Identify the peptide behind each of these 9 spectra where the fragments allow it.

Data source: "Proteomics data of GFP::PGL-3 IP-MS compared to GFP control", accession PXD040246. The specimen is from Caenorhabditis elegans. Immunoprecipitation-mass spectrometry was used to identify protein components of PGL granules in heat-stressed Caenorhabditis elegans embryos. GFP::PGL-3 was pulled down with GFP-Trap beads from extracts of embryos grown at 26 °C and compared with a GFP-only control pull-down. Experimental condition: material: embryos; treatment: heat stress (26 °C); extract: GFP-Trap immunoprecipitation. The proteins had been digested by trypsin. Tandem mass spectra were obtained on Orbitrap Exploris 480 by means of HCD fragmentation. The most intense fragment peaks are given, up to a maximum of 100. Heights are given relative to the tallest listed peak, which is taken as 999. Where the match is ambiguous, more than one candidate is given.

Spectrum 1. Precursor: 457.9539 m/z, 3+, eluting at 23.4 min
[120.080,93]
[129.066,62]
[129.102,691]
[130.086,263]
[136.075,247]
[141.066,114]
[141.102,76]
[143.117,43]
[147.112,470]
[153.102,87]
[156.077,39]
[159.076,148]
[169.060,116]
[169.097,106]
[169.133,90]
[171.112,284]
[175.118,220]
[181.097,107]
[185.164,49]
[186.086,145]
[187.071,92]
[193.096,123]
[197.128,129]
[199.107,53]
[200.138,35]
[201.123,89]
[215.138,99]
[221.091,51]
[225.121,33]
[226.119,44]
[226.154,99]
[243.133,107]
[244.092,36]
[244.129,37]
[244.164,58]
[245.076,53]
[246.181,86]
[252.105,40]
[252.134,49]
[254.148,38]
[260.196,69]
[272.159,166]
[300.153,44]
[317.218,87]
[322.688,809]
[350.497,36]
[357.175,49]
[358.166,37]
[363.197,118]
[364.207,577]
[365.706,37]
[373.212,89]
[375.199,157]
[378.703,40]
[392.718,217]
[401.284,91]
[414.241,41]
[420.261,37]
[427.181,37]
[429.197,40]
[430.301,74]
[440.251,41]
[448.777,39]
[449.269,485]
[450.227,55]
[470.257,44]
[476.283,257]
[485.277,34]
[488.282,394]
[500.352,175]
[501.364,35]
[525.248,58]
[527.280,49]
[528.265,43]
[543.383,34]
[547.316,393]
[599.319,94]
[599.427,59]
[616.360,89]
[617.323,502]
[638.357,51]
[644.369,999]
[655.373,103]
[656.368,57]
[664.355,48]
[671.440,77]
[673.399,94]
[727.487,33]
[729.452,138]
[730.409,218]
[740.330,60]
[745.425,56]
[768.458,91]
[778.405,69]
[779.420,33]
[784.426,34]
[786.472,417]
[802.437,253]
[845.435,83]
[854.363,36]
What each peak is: 175.118 y1 | 401.284 y3 | 500.352 y4 | 599.427 y5 | 727.487 y6 | 129.102 b2++ | 420.261 b3 | 378.703 b6-NH3++ | 136.075 immonium Y
Possible sequences:
1. KKYPQQVVILR (prob. 60%)
2. something else (prob. 40%)
Precursor neutral mass: 1370.840 Da

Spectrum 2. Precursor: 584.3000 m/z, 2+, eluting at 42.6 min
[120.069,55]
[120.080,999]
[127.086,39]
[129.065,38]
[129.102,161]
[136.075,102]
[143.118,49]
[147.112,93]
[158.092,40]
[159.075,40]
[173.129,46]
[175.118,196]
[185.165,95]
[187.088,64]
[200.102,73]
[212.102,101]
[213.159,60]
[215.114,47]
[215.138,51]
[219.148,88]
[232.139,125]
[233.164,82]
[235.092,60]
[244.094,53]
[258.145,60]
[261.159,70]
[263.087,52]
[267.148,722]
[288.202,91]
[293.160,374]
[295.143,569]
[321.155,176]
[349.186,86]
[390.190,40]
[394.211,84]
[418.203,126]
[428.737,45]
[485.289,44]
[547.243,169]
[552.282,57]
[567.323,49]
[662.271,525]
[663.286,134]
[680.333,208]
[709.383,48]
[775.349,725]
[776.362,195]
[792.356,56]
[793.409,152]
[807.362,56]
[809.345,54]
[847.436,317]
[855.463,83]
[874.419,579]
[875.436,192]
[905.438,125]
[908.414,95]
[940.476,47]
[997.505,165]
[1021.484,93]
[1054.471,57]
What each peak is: nothing assigned
Possible sequences: none found
Precursor neutral mass: 1166.585 Da

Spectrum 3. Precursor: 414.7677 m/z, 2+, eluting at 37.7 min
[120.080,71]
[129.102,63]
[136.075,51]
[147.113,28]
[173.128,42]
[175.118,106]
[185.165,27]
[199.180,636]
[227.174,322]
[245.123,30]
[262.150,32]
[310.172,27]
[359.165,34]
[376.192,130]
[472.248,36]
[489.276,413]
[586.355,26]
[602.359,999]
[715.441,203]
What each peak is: 175.118 y1 | 262.150 y2 | 376.192 y3 | 489.276 y4 | 602.359 y5 | 715.441 y6 | 227.174 b2 | 245.123 y2-NH3 | 359.165 y3-NH3 | 472.248 y4-NH3 | 199.180 a2
Possible sequences:
1. LLLLNSR (prob. 98%)
Mass error: -2.5 ppm
Matched intensity: 90%
From protein: Uncharacterized protein (tag-322, Q18407)
Location: 183-189
Precursor neutral mass: 827.521 Da

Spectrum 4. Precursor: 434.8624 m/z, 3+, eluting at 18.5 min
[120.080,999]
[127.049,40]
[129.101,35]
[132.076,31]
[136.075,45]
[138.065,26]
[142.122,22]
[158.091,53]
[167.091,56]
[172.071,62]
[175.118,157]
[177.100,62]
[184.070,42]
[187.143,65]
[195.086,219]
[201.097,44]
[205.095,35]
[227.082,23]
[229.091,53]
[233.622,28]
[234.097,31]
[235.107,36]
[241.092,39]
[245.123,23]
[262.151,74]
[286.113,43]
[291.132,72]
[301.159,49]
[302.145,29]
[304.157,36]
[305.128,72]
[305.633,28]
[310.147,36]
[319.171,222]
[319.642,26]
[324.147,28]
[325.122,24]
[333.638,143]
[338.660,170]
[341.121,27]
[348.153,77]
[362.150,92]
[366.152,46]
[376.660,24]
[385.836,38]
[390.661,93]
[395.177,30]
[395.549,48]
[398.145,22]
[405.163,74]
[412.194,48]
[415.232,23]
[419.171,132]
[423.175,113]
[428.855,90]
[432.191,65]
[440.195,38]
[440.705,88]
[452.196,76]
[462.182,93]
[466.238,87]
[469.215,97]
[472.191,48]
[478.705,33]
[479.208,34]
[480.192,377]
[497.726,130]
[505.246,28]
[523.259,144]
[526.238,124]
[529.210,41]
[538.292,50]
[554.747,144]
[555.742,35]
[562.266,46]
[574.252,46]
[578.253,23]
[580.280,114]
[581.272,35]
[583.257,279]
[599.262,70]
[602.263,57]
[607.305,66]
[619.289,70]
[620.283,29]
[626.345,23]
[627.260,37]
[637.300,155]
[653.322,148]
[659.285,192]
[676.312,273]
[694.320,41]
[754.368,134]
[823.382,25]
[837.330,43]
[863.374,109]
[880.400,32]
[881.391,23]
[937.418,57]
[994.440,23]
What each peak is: nothing assigned
Possible sequences: no confident match
Precursor neutral mass: 1301.565 Da

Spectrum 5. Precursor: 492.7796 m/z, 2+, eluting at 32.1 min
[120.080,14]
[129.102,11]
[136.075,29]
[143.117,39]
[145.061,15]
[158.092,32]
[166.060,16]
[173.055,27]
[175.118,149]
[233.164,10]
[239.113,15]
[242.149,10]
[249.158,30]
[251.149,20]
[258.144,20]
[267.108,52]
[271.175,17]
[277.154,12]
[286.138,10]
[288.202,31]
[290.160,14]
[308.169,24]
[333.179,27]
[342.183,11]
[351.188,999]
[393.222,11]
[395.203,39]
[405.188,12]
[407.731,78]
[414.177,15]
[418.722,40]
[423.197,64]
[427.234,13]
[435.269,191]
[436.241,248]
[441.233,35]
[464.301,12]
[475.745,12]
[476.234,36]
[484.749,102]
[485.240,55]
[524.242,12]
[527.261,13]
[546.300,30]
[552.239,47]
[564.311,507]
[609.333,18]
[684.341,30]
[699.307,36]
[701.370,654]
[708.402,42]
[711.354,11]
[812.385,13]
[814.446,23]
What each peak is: 175.118 y1 | 609.333 y5 | 708.402 y6 | 277.154 b2 | 158.092 y1-NH3 | 249.158 a2 | 136.075 immonium Y
Possible sequences:
1. YIVYVTAR (prob. 30%)
2. something else (prob. 70%)
Precursor neutral mass: 983.545 Da

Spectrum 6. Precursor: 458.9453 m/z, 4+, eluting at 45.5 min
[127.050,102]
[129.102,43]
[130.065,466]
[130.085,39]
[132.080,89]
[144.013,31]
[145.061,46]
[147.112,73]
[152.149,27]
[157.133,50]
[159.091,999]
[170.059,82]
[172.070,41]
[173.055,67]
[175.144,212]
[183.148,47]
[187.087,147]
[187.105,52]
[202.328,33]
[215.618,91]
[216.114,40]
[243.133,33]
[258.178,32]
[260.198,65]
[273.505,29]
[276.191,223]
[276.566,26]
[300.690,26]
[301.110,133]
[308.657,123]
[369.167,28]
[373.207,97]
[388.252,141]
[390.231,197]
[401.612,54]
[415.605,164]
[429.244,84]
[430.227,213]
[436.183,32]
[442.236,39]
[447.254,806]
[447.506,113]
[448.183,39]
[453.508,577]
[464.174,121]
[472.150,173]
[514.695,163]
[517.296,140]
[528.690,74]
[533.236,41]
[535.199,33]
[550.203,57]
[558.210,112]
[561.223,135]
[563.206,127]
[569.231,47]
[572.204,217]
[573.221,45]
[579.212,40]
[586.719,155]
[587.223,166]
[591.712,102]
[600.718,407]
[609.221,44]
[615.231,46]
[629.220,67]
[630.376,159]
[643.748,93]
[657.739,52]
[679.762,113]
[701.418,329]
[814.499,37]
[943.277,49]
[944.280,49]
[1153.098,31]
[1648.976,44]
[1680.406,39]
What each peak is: nothing assigned
Possible sequences: unidentified
Precursor neutral mass: 1831.752 Da

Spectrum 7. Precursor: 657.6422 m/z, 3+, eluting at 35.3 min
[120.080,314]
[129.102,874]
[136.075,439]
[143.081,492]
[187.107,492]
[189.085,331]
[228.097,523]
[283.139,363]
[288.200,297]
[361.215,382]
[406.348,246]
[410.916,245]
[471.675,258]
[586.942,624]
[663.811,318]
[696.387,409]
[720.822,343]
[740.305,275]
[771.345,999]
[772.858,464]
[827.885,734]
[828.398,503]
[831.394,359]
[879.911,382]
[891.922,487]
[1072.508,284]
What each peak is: 696.387 y5 | 720.822 y12++ | 771.345 y13++ | 827.885 y14++ | 891.922 y16++ | 189.085 b2 | 129.102 y1-H2O | 228.097 b3-H2O | 136.075 immonium Y
Possible sequences:
1. STGALTDADDGDRILC(+57.02)YK (prob. 90%)
Mass error: -0.2 ppm
Matched intensity: 45%
From protein: WD repeat-containing protein fzy-1 (fzy-1, Q09373)
Location: 106-123
Precursor neutral mass: 1969.905 Da

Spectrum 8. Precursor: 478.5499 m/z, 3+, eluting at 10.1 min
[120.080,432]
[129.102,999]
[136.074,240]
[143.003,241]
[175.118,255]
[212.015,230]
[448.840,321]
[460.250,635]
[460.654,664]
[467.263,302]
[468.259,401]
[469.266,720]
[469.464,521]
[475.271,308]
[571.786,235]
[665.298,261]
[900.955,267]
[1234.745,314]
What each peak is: nothing assigned
Possible sequences: no reliable match
Precursor neutral mass: 1432.628 Da

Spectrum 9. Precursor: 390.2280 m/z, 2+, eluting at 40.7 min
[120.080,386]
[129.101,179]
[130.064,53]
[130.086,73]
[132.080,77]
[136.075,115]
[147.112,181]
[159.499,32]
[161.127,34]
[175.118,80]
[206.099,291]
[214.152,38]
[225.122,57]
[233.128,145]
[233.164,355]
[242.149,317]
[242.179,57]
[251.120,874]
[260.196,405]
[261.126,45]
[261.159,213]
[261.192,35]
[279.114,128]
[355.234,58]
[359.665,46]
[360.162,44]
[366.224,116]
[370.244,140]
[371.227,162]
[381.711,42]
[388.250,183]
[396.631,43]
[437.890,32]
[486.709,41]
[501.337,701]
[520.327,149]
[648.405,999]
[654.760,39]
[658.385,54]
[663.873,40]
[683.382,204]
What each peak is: 147.112 y1 | 260.196 y2 | 501.337 y5 | 648.405 y6 | 279.114 b2 | 129.101 y1-H2O | 130.086 y1-NH3 | 251.120 a2 | 381.711 precursor-NH3++ | 242.149 int(VAA) | 355.234 int(VAAL) | 120.080 immonium F
Possible sequences:
1. MFVAALK (prob. 45%)
2. something else (prob. 55%)
Precursor neutral mass: 778.441 Da